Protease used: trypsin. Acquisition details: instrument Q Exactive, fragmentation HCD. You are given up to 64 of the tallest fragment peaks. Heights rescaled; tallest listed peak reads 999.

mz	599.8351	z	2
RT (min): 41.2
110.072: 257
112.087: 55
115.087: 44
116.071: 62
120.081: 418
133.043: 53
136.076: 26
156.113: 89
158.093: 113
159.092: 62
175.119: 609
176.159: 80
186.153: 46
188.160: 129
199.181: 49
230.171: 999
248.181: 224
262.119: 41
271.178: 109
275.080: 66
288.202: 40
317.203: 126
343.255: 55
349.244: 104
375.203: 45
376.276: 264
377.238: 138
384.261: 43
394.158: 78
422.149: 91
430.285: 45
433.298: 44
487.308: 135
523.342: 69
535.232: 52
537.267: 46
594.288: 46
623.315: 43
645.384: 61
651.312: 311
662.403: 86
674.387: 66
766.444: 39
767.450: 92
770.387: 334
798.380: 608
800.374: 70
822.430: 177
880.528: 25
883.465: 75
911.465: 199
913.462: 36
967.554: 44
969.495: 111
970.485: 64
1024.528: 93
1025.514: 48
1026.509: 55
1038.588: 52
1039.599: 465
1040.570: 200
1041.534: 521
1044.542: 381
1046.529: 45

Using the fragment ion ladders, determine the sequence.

The precursor ion (m/z 599.8351, charge 2+) has a neutral mass of 1197.656 Da.

Take water plus a proton (19.018) as the start and read the y series from the C-terminus:
y1 175.119: +156.101 = R
y2 288.202: +113.083 = L/I
y? 662.403: +374.201 = an unread stretch
y? 822.430: +160.027 = C(+57.02)
Interval from the last y ion to the full peptide (MH+): 376.23 = F with the terminal +229.16

b series, read from the N-terminus, beginning at a proton (1.007):
b1 377.238: +376.231 = F with the terminal +229.16
b2 537.267: +160.029 = C(+57.02)
b3 594.288: +57.021 = G
b4 651.312: +57.024 = G
b5 798.380: +147.068 = F
b6 911.465: +113.085 = L/I
MH+ less water exceeds the last b ion by 269.19, corresponding to a gap, perhaps L/I + R

The spectrum matches [+229.1629]-FC[+57.0215]GGFLIR, whose calculated mass is 1197.653 Da. Note that the steps do not separate L from I.

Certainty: 99%
Peak assignments:
| m/z | ion |
|---|---|
| 112.087 | immonium R-NH3 |
| 120.081 | immonium F |
| 133.043 | immonium C(cam) |
| 158.093 | y1-NH3 |
| 175.119 | y1 |
| 230.171 | intact tag |
| 262.119 | internal-GGF |
| 271.178 | y2-NH3 |
| 275.080 | internal-C[+57.0215]GG |
| 288.202 | y2 |
| 349.244 | a1 |
| 375.203 | internal-GGFL |
| 377.238 | b1 |
| 384.261 | y3-NH3 |
| 422.149 | internal-C[+57.0215]GGF |
| 537.267 | b2 |
| 594.288 | b3 |
| 623.315 | a4 |
| 651.312 | b4 |
| 662.403 | y6 |
| 770.387 | a5 |
| 798.380 | b5 |
| 822.430 | y7 |
| 883.465 | a6 |
| 911.465 | b6 |